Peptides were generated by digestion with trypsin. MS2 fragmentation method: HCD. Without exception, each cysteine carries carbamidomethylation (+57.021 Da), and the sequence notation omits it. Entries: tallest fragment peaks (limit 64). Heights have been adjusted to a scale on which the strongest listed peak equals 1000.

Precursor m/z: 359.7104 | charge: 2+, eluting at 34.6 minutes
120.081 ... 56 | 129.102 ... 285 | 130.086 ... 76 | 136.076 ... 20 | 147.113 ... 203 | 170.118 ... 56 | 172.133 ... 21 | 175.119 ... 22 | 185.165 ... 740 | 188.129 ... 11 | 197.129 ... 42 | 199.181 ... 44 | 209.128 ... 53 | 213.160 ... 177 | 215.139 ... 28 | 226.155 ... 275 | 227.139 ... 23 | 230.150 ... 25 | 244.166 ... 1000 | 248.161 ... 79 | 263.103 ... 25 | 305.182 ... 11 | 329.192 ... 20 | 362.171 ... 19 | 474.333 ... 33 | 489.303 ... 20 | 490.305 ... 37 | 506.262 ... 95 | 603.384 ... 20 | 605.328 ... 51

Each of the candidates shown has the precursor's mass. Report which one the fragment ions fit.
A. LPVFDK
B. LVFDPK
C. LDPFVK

It's B: LVFDPK. Compare the matched b and y ions: 2 for A, 5 for B and 3 for C.

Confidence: 0.90
Labelled peaks:
Imm-F	120.081
y1-H2O	129.102
y1-NH3	130.086
y1	147.113
a2	185.165
b2	213.160
y2-H2O	226.155
y2-NH3	227.139
y2	244.166
FD internal	263.103
VFD internal	362.171
y4	506.262
y5	605.328